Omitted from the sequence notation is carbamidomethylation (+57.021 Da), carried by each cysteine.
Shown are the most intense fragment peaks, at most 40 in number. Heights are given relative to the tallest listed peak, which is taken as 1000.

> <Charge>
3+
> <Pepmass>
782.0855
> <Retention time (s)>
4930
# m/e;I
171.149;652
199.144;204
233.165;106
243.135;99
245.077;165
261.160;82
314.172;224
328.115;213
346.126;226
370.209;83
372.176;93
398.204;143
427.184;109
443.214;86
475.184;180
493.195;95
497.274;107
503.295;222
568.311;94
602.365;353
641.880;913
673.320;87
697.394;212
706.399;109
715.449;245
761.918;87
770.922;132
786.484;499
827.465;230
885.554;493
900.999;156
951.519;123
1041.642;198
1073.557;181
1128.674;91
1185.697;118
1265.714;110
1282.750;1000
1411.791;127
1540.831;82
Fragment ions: 1282.750 -> y13; 641.880 -> y13(2+); 171.149 -> a2; 786.484 -> y7; 885.554 -> y8; 602.365 -> y5; 715.449 -> y6; 827.465 -> y16(2+); 346.126 -> internal DET; 314.172 -> b3; 503.295 -> y4; 328.115 -> internal DET-18; 697.394 -> y14-18(2+); 199.144 -> b2; 1041.642 -> y10; 1073.557 -> y20(2+); 245.077 -> internal DE; 900.999 -> y17(2+); 398.204 -> internal PGSGV; 770.922 -> y15(2+); 1411.791 -> y14; 951.519 -> y18(2+); 1185.697 -> y12; 1265.714 -> y13-17; 706.399 -> y14(2+); 497.274 -> internal PGSGVV; 233.165 -> internal FL-28; 243.135 -> internal LE; 493.195 -> internal DETF; 372.176 -> internal LEE; 1128.674 -> y11; 673.320 -> b6-18; 761.918 -> y15-18(2+); 443.214 -> b4; 1540.831 -> y15; 261.160 -> internal FL
What it could be:
1. VVDETFLEEPGSGVVAIVNNKK 0.99
PTMs: none
Formula: C104H170N26O35
Calculated mass: 2343.2322 Da
Matched intensity: 95%
Bonds covered: 16 of 21
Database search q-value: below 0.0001
Protein match: Polyamine N-acetyltransferase 1 (KIW84_072501, A0A9D4VMG0)
Neutral mass: 2343.235 Da

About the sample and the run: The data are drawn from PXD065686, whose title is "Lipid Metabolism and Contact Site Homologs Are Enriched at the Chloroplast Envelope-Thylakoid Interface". The sample material stems from Lathyrus oleraceus. The sample: material: chloroplast membrane fraction; extract: sucrose gradient membrane fraction, in-gel tryptic digest. The proteins underwent trypsin digestion. Mass spectrometer: Orbitrap Eclipse.